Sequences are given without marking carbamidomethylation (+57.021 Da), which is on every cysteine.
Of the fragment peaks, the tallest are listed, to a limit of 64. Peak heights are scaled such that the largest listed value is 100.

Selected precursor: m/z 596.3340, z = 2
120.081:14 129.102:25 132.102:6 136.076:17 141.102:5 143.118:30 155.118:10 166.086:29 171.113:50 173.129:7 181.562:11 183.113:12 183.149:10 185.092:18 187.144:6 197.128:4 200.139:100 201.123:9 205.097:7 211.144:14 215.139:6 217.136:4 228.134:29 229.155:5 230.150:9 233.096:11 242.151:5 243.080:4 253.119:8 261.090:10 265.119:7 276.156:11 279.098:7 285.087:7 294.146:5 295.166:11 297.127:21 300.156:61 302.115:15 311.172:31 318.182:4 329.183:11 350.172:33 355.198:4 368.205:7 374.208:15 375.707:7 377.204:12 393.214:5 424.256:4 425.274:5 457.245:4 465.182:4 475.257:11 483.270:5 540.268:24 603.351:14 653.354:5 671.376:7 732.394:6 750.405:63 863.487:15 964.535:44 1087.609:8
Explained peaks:
200.139: a2
750.405: y6
964.535: y8
311.172: b3-H2O
228.134: b2
540.268: y4
136.076: Y immonium
374.208: int PIY
863.487: y7
603.351: int PIYTK
377.204: y3
475.257: int PIYT
329.183: b3
276.156: y2
375.707: y6^2+
732.394: y6-H2O
425.274: int ITLP
393.214: int YTK
653.354: y5
424.256: b4-H2O
Likeliest peptide: NITLPIYTKE - secure, 99%
Modified residues: none
Molecular formula: C55H90N12O17
Mass error: -1.0 ppm
Protein match: Ankyrin-2 (ANK2, Q01484)
Species: Homo sapiens
Order taken from the database: N1-I2, K9-E10

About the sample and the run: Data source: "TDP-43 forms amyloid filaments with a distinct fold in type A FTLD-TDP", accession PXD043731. Taxon: Homo sapiens. Proteins were cut into peptides with chymotrypsin. Instrument and fragmentation method: Orbitrap Eclipse, HCD.